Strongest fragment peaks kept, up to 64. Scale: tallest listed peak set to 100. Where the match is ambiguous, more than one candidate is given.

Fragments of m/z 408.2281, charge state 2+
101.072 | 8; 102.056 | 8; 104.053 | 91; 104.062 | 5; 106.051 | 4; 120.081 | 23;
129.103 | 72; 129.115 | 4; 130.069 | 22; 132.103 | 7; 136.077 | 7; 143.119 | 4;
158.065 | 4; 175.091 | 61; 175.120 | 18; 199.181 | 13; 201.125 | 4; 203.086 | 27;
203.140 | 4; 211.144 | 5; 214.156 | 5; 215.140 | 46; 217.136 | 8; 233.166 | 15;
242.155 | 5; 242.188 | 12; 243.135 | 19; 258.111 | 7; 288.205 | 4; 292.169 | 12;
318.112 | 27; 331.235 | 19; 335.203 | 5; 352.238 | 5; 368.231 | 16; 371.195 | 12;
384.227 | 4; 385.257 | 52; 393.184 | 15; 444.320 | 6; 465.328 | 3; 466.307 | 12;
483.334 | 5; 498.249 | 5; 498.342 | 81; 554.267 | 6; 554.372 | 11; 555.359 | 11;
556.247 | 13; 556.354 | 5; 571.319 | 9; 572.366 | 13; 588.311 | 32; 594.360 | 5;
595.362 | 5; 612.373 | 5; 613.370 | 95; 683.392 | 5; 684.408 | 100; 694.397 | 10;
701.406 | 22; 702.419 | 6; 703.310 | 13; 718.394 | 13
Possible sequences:
1. MADLPLR (confidence 0.99)
Precursor error: +5.6 ppm
Share of listed intensity explained: 50%
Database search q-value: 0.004
Source protein: Fe-S oxidoreductase (SAMN02745219_00879, A0A1M6DAP5)
Location: 303-309
Observed mass: 814.442 Da
Specificity: one end was not made by the enzyme
Peak annotations: imm(M) 104.053; imm(R) 129.115; a2 175.091; y1 175.120; b2 203.086; internal-LP 211.144; y2 288.205; b3 318.112; y3-NH3 368.231; y3 385.257; y4 498.342; y5-H2O 595.362; y5 613.370; y6 684.408

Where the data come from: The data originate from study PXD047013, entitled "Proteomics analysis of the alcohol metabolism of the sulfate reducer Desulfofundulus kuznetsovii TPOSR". This one is from Desulfofundulus sp. TPOSR. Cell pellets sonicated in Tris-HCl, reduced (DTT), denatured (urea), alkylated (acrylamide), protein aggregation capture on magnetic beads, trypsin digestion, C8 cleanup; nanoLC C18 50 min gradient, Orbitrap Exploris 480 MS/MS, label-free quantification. Sample details: strain: TPOSR (DSM 110707); genome: GCF_011393055.1; material: cells; treatment: methanol (20 mM) as electron donor; time: mid-exponential phase. Enzyme: trypsin. How were the spectra acquired? On Orbitrap Exploris 480, using HCD.